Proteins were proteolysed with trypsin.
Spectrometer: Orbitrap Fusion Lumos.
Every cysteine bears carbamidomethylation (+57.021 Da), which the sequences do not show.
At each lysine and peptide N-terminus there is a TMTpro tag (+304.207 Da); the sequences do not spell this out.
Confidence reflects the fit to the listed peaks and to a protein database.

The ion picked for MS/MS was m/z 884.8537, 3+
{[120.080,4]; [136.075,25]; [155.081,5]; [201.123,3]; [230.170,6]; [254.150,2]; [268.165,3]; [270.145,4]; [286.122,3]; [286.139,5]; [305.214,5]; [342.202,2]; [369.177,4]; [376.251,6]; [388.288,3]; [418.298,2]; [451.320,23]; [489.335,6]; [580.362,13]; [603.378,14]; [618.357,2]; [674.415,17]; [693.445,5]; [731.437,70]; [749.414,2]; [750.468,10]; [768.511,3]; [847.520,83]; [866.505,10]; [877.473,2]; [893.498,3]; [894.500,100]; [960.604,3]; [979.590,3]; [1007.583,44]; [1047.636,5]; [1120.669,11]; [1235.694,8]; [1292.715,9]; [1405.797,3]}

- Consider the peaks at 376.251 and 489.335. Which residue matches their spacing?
  A difference of 113.084 is observed; it matches leucine or isoleucine (L/I), residue mass 113.084.

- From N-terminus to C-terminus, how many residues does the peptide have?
  Length: 20 residues.

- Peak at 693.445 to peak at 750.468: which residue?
  The spacing of 57.023 matches glycine (G), whose residue mass is 57.021.

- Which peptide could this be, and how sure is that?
  1. ALNAGYILN(deam)GLTVSIPGLEK | 99%

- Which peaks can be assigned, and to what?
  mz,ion
136.075,imm(Y)
155.081,internal PG
201.123,internal TV
268.165,internal IPG
286.139,internal LN(deam)G
305.214,intact tag
342.202,internal ILN(deam)
376.251,b(1)
451.320,y(1)
489.335,b(2)
580.362,y(2)
603.378,b(3)
674.415,b(4)
693.445,y(3)
731.437,b(5)
750.468,y(4)
847.520,y(5)
866.505,a(6)
877.473,b(6)-NH3
894.500,b(6)
960.604,y(6)
979.590,a(7)
1007.583,b(7)
1047.636,y(7)
1120.669,b(8)
1235.694,b(9)
1292.715,b(10)
1405.797,b(11)